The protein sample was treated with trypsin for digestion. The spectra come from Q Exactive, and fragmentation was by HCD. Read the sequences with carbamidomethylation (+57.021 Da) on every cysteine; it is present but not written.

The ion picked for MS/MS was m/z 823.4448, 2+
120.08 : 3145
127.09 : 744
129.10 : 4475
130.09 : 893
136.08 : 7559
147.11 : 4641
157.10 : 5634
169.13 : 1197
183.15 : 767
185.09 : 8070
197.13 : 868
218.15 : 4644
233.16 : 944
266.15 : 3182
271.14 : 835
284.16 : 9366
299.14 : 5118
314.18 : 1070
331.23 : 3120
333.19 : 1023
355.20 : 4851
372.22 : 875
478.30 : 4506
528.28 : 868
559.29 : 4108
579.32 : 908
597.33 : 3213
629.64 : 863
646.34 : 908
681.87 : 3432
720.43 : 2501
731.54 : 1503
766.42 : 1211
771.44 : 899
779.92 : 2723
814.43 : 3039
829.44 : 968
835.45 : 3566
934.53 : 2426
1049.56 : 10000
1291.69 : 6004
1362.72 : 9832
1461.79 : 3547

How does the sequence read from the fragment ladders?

The precursor at m/z 823.4448, charge 2+, has a neutral mass of 1644.875 Da.

In the y series, reading runs from the C-terminus and begins at water plus a proton (19.018):
y1 147.11: +128.09 = K
y2 218.15: +71.04 = A
y3 331.23: +113.08 = L/I
y4 478.30: +147.07 = F
y6 720.43: +242.13 = a gap (could be E + L/I, or K + N, in either order)
y7 835.45: +115.02 = D
y8 934.53: +99.08 = V
y9 1049.56: +115.03 = D
y? 1291.69: +242.13 = a gap (could be E + L/I, or K + N, in either order)
y? 1362.72: +71.03 = A
y? 1461.79: +99.07 = V
MH+ minus the last y ion: 184.09 = a gap (could be P + S, in either order)

For the b series, read from the N-terminus and start from a proton (1.007):
b2 185.09: +184.08 = a gap (could be P + S, in either order)
b3 284.16: +99.07 = V
b4 355.20: +71.04 = A
b? 597.33: +242.13 = a gap (could be E + L/I, or K + N, in either order)

From these steps alone: <gap 184.08>VA<gap 242.13>DVD<gap 242.13>FLAK. L = Leu or Ile.

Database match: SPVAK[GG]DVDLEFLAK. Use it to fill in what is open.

184.08 Da is SP, whose residues add up to 184.085.
242.13 Da is K[GG], whose residues add up to 242.138.
242.13 Da is LE, whose residues add up to 242.127.
The whole peptide comes to 1644.872 Da, against 1644.875 measured.

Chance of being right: 0.99
Matched peaks: y9 at 1049.56, y11 at 1362.72, b3 at 284.16, b2 at 185.09, y10 at 1291.69, a2 at 157.10, b4 at 355.20, y2 at 218.15, y1 at 147.11, y4 at 478.30, y1-H2O at 129.10, y7 at 835.45, y12 at 1461.79, y11^2+ at 681.87, b5 at 597.33, b3-H2O at 266.15, immonium F at 120.08, y3 at 331.23, parent-H2O^2+ at 814.43, y13^2+ at 779.92, y6 at 720.43, y8 at 934.53, int. PV-CO at 169.13, int. AK[GG] at 314.18, b5-H2O at 579.32, y1-NH3 at 130.09, int. PV at 197.13, int. VAK[GG]D at 528.28